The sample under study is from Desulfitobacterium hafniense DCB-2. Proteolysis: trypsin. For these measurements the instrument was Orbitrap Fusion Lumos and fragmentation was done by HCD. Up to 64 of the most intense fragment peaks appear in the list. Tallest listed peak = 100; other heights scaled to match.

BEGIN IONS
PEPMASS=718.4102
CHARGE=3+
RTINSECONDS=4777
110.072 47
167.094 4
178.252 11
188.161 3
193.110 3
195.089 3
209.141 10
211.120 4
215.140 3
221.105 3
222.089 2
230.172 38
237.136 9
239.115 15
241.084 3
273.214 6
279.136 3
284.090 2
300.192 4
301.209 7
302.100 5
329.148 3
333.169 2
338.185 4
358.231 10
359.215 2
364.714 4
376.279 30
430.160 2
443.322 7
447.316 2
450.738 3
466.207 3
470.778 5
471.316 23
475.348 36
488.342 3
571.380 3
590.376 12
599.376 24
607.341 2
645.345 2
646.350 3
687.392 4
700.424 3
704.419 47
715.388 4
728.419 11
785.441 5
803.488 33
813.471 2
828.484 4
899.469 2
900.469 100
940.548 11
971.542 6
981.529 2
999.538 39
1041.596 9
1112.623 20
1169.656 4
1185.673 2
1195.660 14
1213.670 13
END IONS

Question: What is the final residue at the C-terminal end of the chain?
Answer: Lysine, i.e. K.

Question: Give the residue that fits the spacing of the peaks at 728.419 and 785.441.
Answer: The spacing comes out at 57.022. That corresponds to glycine (G), residue mass 57.021.

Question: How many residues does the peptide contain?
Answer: Number of residues: 16.

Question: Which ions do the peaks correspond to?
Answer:
376.279,y1+
475.348,y2+
590.376,y3+
704.419,y4+
803.488,y5+
940.548,y6+
470.778,y6++
1041.596,y7+
301.209,b1+
358.231,b2+
471.316,b3+
599.376,b4+
728.419,b5+
785.441,b6+
900.469,b7+
999.538,b8+
1112.623,b9+
1213.670,b10+
687.392,y4-NH3+
981.529,b8-H2O+
1195.660,b10-H2O+
273.214,a1+
443.322,a3+
571.380,a4+
700.424,a5+
971.542,a8+
1185.673,a10+
209.141,internal-HV-CO
211.120,internal-TH-CO
215.140,internal-IT
221.105,internal-TH-H2O
237.136,internal-HV
239.115,internal-TH
284.090,internal-EGD-H2O
302.100,internal-EGD
329.148,internal-VND
338.185,internal-THV
430.160,internal-QEGD
466.207,internal-HVND
110.072,immonium H
230.172,tag ion

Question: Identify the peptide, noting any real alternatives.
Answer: [+229.1629]-AGIQEGDVITHVNDVK[+229.1629]
Estimated probability: 99%

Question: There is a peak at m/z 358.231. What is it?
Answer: m/z: 358.231 | Ion: b2+ | Description: the first 2 residues (AG), charge 1+

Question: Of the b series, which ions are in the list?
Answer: b1, b2, b3, b4, b5, b6, b7, b8, b9 and b10.

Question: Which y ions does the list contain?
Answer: y1, y2, y3, y4, y5, y6 and y7.